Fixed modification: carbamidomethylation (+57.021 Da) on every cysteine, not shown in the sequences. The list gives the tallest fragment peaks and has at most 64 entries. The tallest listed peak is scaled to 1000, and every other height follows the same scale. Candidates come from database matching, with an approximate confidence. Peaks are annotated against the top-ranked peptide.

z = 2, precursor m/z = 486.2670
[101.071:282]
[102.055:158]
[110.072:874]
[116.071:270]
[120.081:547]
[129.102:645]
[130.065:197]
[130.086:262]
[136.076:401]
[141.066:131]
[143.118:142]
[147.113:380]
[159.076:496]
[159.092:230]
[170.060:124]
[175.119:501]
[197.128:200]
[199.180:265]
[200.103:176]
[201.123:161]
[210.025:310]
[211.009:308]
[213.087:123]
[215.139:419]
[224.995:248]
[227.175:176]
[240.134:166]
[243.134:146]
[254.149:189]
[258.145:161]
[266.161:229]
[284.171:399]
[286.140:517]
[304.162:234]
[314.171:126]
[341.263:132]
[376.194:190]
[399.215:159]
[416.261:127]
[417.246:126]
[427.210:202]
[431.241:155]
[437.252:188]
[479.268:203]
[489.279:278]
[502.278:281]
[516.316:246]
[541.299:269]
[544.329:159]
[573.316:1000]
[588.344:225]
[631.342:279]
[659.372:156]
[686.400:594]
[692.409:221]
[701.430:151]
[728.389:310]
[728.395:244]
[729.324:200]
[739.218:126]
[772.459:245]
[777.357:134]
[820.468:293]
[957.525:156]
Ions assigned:
y5: 573.316
H immonium: 110.072
y1-H2O: 129.102
y6: 686.400
F immonium: 120.081
b3: 286.140
y2: 284.171
y1: 147.113
y4: 502.278
b6: 541.299
y1-NH3: 130.086
y2-H2O: 266.161
internal AAFH: 427.210
a3: 258.145
y3: 431.241
Peptide call: GDLLAAFHK (firm, 99%)
Modified residues: none; Calculated monoisotopic mass: 970.5236 Da; Precursor error: -4.3 ppm; Bond coverage: 6 of 8; Precursor neutral mass: 970.519 Da; Stretches of unproven order: G1-L3

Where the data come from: Enzymatic digestion was performed using trypsin. These are deconvoluted peaks, so an ion of higher charge, the precursor included, can appear at its 1+ m/z.